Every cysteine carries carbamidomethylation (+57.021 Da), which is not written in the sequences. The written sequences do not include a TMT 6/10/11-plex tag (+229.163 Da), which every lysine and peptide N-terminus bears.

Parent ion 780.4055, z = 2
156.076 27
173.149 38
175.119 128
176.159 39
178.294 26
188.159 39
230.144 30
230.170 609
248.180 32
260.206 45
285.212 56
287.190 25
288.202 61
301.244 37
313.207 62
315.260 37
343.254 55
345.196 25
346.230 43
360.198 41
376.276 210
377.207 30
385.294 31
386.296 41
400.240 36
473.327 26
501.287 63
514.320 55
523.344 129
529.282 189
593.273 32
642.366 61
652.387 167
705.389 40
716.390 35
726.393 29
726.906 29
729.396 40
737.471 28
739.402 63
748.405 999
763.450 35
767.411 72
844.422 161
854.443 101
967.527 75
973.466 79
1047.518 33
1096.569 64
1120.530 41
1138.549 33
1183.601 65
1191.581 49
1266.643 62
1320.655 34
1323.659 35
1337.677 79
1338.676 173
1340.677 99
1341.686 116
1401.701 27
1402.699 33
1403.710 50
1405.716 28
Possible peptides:
  M[Oxidation]SEISDEFK (almost certain)
Modifications: oxidation on M1
Theoretical neutral mass: 1558.7955 Da
Share of listed intensity explained: 59%
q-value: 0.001
Observed mass: 1558.796 Da
Peak assignments: 230.170 tag ion, 376.276 y1, 377.207 b1, 400.240 b2-CH4SO, 523.344 y2, 529.282 b3-CH4SO, 593.273 b3, 642.366 b4-CH4SO, 652.387 y3, 729.396 b5-CH4SO, 748.405 parent-CH4SO(2+), 767.411 y4, 844.422 b6-CH4SO, 854.443 y5, 967.527 y6, 973.466 b7-CH4SO, 1096.569 y7, 1120.530 b8-CH4SO, 1183.601 y8

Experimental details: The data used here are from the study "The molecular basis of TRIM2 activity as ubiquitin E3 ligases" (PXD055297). Species in the dataset: Homo sapiens and Mus musculus. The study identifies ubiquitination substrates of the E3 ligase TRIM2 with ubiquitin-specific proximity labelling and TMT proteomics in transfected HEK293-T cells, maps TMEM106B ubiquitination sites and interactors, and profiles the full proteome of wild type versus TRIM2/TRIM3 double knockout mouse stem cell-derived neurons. Sample conditions: method: TMT isobaric labelling, high pH reversed-phase fractionation, nanoLC-MS/MS DDA; fraction: fraction 10. The protease used was trypsin. How were the ions fragmented? By HCD.